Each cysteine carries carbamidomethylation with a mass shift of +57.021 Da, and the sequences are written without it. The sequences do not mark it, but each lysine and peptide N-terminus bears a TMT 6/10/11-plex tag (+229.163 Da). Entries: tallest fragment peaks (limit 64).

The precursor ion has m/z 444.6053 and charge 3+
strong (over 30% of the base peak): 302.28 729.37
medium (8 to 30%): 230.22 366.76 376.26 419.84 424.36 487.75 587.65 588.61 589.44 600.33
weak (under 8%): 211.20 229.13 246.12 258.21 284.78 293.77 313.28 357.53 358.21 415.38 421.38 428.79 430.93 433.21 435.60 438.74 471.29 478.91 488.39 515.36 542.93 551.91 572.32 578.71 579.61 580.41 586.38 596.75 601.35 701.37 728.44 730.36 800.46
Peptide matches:
  QIEEARK (98%)
Modified residues: only the fixed ones | Calculated mass: 1330.7974 Da | Mass error: -2.5 ppm | Intensity explained: 58% | Cleavages seen: 6 of 6 | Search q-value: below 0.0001 | Measured neutral mass: 1330.794 Da
Annotation: 376.26 (y1); 302.28 (y3++); 366.76 (y4++); 487.75 (y6++); 471.29 (b2); 600.33 (b3); 729.37 (b4); 800.46 (b5); 515.36 (y2-NH3); 586.38 (y3-NH3); 601.35 (b3 iso1); 730.36 (b4 iso1)

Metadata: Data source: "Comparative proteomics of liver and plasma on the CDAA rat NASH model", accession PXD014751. Derived from Rattus norvegicus. The sample: strain: Han Wistar (RjHan:WI); time: 12 weeks on diet; diet: CDAA and CSAA animals mixed in one TMT plex. Protein digestion was performed with trypsin. Precursors were fragmented using CID; instrument: Orbitrap Fusion Lumos. Fragment tolerance: 0.5 m/z.